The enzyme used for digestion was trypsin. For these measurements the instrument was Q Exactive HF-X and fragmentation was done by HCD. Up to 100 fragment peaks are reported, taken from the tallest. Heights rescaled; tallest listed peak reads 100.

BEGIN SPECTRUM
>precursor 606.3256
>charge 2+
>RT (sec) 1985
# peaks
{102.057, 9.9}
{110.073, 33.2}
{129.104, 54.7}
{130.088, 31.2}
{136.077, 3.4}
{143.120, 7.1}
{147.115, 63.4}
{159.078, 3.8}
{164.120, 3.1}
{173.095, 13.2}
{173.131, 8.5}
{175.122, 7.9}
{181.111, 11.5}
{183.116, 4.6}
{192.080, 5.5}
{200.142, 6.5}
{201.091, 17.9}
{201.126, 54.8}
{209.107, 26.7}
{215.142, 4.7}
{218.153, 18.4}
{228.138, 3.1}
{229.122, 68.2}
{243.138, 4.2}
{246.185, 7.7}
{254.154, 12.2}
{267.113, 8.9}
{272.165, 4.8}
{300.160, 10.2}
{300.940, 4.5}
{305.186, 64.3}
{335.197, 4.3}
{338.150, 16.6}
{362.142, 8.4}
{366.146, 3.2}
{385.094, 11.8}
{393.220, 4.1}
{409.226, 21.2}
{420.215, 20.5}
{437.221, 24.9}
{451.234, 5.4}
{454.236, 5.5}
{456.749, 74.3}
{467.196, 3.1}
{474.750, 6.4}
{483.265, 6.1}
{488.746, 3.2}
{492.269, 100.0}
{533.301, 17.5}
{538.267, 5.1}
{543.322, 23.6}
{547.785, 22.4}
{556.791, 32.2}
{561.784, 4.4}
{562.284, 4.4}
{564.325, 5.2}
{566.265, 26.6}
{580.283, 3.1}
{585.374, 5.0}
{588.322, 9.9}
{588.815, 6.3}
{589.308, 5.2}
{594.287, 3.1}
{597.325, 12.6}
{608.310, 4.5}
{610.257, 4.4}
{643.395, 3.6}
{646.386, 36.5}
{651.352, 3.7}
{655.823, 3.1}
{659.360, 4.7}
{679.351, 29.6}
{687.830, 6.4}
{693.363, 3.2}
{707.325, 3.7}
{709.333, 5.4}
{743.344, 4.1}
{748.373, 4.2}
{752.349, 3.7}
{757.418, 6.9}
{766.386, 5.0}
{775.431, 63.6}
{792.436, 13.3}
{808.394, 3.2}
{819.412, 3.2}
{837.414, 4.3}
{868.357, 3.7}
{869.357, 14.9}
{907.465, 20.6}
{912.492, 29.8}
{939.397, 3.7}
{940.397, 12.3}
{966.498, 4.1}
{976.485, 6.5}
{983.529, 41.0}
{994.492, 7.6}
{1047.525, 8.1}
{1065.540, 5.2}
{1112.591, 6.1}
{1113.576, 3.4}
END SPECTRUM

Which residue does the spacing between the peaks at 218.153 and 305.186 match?
Observed difference: 87.033. Matching residue: serine (S). Residue mass: 87.032.

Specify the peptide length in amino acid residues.
It contains 11 residues.

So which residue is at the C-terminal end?
Lysine [K].

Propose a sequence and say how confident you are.
VEAHELIDSAK
Match confidence: 99%

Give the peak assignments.
y9(2+) 492.269; y8(2+) 456.749; b2 229.122; y3 305.186; y7 775.431; y1 147.115; a2 201.126; y1-18 129.104; y9 983.529; y6 646.386; imm H 110.073; y10(2+) 556.791; y1-17 130.088; y8 912.492; b6 679.351; internal-AH 209.107; b5 566.265; b4 437.221; y10-18(2+) 547.785; a4 409.226; b8 907.465; y4 420.215; y2 218.153; internal-EA 201.091; y5 533.301; internal-EAH 338.150; b7 792.436; internal-EA-28 173.095; precursor-18(2+) 597.325; internal-AH-28 181.111; b3 300.160; imm E 102.057; internal-HE 267.113; b10-18 1047.525; b9 994.492; y7-18 757.418; b9-18 976.485; y2-18 200.142; y9-18(2+) 483.265; b8(2+) 454.236; internal-AHEL 451.234; b10 1065.540; a5 538.267; a3 272.165; internal-EL-28 215.142; internal-EL 243.138; y9-17 966.498; internal-SA 159.078; a6 651.352; b9-18(2+) 488.746; internal-EAHE 467.196